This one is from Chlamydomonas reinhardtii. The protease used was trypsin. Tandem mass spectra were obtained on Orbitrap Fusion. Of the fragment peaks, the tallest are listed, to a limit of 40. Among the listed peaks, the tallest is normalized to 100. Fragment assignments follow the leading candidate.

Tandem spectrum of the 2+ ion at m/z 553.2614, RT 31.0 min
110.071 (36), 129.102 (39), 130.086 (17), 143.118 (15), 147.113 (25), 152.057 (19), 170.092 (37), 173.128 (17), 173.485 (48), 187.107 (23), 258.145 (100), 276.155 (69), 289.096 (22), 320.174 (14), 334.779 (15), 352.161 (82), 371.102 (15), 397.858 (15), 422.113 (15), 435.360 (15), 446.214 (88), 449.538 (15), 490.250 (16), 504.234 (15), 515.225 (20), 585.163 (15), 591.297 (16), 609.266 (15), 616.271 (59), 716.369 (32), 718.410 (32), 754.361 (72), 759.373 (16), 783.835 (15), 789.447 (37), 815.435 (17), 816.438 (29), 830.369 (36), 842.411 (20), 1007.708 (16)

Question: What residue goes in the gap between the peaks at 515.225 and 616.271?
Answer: The distance between the peaks is 101.046, which fits the residue mass of threonine (T), 101.048.

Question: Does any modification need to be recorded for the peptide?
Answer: None to report.

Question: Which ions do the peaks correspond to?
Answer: immonium H 110.071, y1-H2O 129.102, y1-NH3 130.086, y1 147.113, a2 187.107, y2-H2O 258.145, y2 276.155, b3 352.161, y7(2+) 446.214, y4 490.250, b4 515.225, y5 591.297, b5 616.271, y6 754.361, b7 830.369

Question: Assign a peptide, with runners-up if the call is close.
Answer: DVHYTVDEK (high, 99%)

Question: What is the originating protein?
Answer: Protein translocase subunit SecA (CHLRE_12g517900v5, A0A2K3D3X9), residues 317 to 325 (other genes whose proteins hold it: 1).